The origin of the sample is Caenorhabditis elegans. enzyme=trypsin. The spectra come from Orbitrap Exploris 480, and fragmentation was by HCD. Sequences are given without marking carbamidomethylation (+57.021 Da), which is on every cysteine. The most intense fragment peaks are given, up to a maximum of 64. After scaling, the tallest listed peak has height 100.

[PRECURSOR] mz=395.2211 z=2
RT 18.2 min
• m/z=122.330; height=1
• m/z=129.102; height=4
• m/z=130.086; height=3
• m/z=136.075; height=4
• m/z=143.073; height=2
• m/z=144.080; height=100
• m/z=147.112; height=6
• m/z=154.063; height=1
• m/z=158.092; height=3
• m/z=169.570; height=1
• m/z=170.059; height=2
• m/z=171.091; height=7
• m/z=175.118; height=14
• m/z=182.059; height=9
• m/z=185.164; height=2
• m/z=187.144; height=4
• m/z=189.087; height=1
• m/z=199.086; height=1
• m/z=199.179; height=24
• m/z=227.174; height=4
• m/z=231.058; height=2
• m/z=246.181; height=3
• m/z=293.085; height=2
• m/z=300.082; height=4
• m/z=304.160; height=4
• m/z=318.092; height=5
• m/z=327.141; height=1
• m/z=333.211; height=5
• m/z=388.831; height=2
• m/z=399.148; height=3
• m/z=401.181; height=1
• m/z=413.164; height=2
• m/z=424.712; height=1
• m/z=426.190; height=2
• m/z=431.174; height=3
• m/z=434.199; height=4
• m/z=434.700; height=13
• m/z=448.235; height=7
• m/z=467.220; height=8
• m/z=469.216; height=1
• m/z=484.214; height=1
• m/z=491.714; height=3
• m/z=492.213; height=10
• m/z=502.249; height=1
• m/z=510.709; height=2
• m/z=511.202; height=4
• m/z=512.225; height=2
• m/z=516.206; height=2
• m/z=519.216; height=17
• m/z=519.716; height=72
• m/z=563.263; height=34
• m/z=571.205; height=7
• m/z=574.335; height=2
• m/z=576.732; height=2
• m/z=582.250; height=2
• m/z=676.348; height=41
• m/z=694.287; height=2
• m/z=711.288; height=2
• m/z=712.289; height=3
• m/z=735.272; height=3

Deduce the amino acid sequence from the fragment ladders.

Precursor record: m/z 395.2211 | charge 2+ | neutral mass 788.428 Da.

Start at 19.018 (water plus a proton) and follow the y series from the C-terminus:
y1 147.112: +128.094 = K
y2 246.181: +99.069 = V
y3 333.211: +87.030 = S
y4 448.235: +115.024 = D
y5 563.263: +115.028 = D
y6 676.348: +113.085 = L/I
Spacing between the final y ion and MH+: 113.09 = L/I

Answer: the peptide is ILDDSVK, with calculated mass 788.428 Da. Caveat: nothing in these steps tells L from I.

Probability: 0.99
Matched peaks: y1 at 147.11 | y2 at 246.18 | y3 at 333.21 | y4 at 448.24 | y5 at 563.26 | y6 at 676.35 | b2 at 227.17 | y1-H2O at 129.10 | y1-NH3 at 130.09 | a2 at 199.18 | int(DDS-H2O) at 300.08 | int(DDS) at 318.09 | int(LDDS) at 431.17